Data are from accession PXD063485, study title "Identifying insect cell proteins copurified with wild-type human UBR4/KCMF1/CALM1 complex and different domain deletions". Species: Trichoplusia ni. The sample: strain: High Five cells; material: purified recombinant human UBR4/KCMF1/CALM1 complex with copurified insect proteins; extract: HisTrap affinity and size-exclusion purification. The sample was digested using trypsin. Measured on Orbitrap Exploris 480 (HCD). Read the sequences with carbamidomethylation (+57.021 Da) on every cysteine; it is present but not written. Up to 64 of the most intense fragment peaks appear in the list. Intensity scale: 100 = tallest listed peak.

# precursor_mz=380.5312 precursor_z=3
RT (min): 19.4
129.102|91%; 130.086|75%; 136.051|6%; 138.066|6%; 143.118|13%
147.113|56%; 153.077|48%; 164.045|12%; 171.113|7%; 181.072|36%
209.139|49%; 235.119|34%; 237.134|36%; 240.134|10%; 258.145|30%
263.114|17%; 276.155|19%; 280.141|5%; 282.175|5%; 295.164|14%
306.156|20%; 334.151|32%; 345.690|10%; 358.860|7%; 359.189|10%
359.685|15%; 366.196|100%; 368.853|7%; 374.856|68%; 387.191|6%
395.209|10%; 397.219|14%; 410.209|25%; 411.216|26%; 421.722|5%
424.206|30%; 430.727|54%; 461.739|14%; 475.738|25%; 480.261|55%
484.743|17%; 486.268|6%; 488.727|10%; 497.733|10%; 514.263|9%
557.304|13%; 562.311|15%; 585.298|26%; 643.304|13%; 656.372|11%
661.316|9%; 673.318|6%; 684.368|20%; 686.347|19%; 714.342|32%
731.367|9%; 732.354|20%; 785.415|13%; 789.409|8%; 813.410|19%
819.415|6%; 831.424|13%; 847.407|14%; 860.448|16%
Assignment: [Carbamyl]-HVAVREEEK
Match confidence: 0.90
Other contenders: none close
Modifications: carbamylation on the N-terminus
Molecular formula: C47H78N16O17
Calculated monoisotopic mass: 1138.5731 Da
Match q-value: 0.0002
Stretches of unproven order: V4-E7
Annotation:
129.102|91% (y1-H2O); 130.086|75% (y1-NH3); 136.051|6% (unassigned); 138.066|6% (unassigned); 143.118|13% (int(VA-CO))
147.113|56% (y1); 153.077|48% (a1); 164.045|12% (unassigned); 171.113|7% (int(VA)); 181.072|36% (b1)
209.139|49% (unassigned); 235.119|34% (unassigned); 237.134|36% (unassigned); 240.134|10% (unassigned); 258.145|30% (y2-H2O)
263.114|17% (unassigned); 276.155|19% (y2); 280.141|5% (b2); 282.175|5% (unassigned); 295.164|14% (b5-NH3^2)
306.156|20% (unassigned); 334.151|32% (unassigned); 345.690|10% (unassigned); 358.860|7% (unassigned); 359.189|10% (b6-H2O^2)
359.685|15% (b6-NH3^2); 366.196|100% (unassigned); 368.853|7% (unassigned); 374.856|68% (p-NH3^3); 387.191|6% (y3-H2O)
395.209|10% (y6^2); 397.219|14% (unassigned); 410.209|25% (unassigned); 411.216|26% (unassigned); 421.722|5% (y7-H2O^2)
424.206|30% (b7-NH3^2); 430.727|54% (y7^2); 461.739|14% (unassigned); 475.738|25% (unassigned); 480.261|55% (y8^2)
484.743|17% (unassigned); 486.268|6% (unassigned); 488.727|10% (b8-NH3^2); 497.733|10% (unassigned); 514.263|9% (int(VREE))
557.304|13% (unassigned); 562.311|15% (unassigned); 585.298|26% (unassigned); 643.304|13% (unassigned); 656.372|11% (unassigned)
661.316|9% (unassigned); 673.318|6% (y5-NH3); 684.368|20% (unassigned); 686.347|19% (unassigned); 714.342|32% (unassigned)
731.367|9% (unassigned); 732.354|20% (unassigned); 785.415|13% (unassigned); 789.409|8% (y6); 813.410|19% (unassigned)
819.415|6% (unassigned); 831.424|13% (unassigned); 847.407|14% (b7-NH3); 860.448|16% (y7)